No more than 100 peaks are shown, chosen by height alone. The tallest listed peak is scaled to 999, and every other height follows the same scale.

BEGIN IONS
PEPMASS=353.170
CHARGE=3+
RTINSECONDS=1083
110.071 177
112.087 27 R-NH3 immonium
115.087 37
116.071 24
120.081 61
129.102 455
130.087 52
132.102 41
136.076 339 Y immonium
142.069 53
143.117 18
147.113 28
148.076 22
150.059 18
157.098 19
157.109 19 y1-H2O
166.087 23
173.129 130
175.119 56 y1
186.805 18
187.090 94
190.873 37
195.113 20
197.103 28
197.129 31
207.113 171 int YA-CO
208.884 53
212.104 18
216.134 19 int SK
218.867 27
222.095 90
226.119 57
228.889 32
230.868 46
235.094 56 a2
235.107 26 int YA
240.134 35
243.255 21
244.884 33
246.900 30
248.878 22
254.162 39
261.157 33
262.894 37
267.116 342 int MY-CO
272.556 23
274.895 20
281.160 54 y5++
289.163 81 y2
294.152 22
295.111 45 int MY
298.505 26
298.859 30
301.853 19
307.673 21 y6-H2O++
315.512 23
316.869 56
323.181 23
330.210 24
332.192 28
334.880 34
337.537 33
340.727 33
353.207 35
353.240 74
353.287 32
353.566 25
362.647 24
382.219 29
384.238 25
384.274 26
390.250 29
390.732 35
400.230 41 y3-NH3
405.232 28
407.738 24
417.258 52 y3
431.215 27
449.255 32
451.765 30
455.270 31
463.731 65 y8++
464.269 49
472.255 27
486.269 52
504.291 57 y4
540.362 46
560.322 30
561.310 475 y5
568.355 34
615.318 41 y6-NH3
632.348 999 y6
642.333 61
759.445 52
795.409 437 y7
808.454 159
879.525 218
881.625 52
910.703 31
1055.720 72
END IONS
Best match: MMYAGSKNR (confidence 99%)
Chemical formula: C43H72N14O13S2
Theoretical neutral mass: 1056.4845 Da
Backbone bonds with an ion: 8 of 8
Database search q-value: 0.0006
Source protein: Glia maturation factor gamma (GMFG, O60234)
Residues: 102-110
Species: Homo sapiens
Neutral mass: 1056.488 Da

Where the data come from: The sample originates from Homo sapiens. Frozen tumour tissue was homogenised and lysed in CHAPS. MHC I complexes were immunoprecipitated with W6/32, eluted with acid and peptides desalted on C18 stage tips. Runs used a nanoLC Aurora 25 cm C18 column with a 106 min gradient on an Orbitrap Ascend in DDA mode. Experimental condition: material: primary tumor tissue (colon); clinical group: colorectal adenocarcinoma; extract: HLA class I peptides (W6/32 immunoprecipitation). The peptides were analyzed without enzymatic digestion. Measurements were performed with Orbitrap Ascend as the instrument.